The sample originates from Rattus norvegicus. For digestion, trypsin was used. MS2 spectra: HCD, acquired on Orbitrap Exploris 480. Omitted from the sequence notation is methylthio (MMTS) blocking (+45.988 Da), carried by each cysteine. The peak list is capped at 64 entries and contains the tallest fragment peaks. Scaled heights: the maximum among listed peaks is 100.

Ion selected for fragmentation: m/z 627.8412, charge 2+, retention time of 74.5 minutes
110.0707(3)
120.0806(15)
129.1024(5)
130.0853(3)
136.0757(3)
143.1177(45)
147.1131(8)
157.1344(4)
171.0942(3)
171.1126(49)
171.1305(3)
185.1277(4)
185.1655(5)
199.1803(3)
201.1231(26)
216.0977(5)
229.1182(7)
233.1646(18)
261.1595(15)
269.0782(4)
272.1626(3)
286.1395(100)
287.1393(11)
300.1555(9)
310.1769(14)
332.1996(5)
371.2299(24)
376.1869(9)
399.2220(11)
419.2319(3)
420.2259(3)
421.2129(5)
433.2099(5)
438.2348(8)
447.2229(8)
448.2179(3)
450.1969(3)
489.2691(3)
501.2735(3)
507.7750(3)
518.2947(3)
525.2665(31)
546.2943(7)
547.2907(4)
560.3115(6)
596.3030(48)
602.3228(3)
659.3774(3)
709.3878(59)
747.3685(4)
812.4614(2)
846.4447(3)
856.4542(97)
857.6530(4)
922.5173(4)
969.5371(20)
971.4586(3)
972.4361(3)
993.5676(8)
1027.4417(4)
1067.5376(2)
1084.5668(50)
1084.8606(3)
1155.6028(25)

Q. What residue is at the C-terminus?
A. Lysine, written K.

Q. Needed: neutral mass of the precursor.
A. 1253.668 Da. Working: subtract the proton mass 1.00728 from the m/z, then multiply by 2.

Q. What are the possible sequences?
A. VADIFLASQYK
Confidence: firm, 99%

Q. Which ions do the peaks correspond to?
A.
imm. F: 120.0806
y1-H2O: 129.1024
y1-NH3: 130.0853
imm. Y: 136.0757
a2: 143.1177
y1: 147.1131
internal LA-CO: 157.1344
b2: 171.1126
internal LA: 185.1277
internal DI-CO: 201.1231
internal SQ: 216.0977
internal DI: 229.1182
internal IF-CO: 233.1646
internal IF: 261.1595
internal LAS: 272.1626
b3: 286.1395
internal ADI: 300.1555
y2: 310.1769
internal FLA: 332.1996
a4: 371.2299
internal DIF: 376.1869
b4: 399.2220
internal FLAS: 419.2319
y3-H2O: 420.2259
y3: 438.2348
internal ADIF: 447.2229
internal ASQY: 450.1969
internal DIFL: 489.2691
a5: 518.2947
y4: 525.2665
b5: 546.2943
y5: 596.3030
b6: 659.3774
y6: 709.3878
y7: 856.4542
y8: 969.5371
y9-NH3: 1067.5376
y9: 1084.5668
y10: 1155.6028

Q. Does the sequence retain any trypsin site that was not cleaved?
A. Zero missed sites.